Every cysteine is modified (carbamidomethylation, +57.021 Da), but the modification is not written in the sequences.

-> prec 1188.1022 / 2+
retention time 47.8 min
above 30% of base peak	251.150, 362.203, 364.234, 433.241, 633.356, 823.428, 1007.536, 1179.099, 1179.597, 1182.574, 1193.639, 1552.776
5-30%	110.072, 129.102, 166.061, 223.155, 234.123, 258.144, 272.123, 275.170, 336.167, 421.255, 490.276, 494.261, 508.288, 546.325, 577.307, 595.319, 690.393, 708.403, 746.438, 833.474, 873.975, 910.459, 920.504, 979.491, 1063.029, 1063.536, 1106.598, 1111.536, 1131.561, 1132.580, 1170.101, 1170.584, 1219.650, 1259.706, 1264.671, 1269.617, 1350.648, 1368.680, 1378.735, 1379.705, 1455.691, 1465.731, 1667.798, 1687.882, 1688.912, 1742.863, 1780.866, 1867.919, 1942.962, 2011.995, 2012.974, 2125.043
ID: LHLGSSLDSSNASVSSSLSLASQK
Confidence: very strong
Other possibilities: none in contention
Modifications: none; Mass error: -3.3 ppm; Cleavages seen: 22 of 23; Protein match: Calcium/calmodulin-dependent protein kinase type 1D (CAMK1D, Q8IU85); Protein positions: 322-345; Species: Homo sapiens; Precursor neutral mass: 2374.190 Da
Matched peaks: 275.170 y2; 362.203 y3; 433.241 y4; 546.325 y5; 633.356 y6; 746.438 y7; 833.474 y8; 920.504 y9; 1007.536 y10; 1106.598 y11; 1193.639 y12; 1264.671 y13; 1378.735 y14; 1465.731 y15; 1552.776 y16; 1667.798 y17; 1780.866 y18; 1867.919 y19; 2011.995 y21; 2125.043 y22; 1063.029 y22²⁺; 1131.561 y23²⁺; 251.150 b2; 364.234 b3; 421.255 b4; 508.288 b5; 595.319 b6; 708.403 b7; 823.428 b8; 910.459 b9; 1111.536 b11; 1182.574 b12; 1269.617 b13; 1368.680 b14; 1455.691 b15; 1742.863 b18; 1942.962 b20; 129.102 y1-H2O; 258.144 y2-NH3; 490.276 b5-H2O; 577.307 b6-H2O; 690.393 b7-H2O; 979.491 b10-H2O; 1350.648 b14-H2O; 223.155 a2; 1179.099 p-H2O²⁺; 1179.597 p-NH3²⁺; 110.072 imm. H; 1063.536 y22²⁺ M+1

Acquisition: Species sampled: Homo sapiens. The proteins underwent trypsin digestion. The data were collected using HCD fragmentation.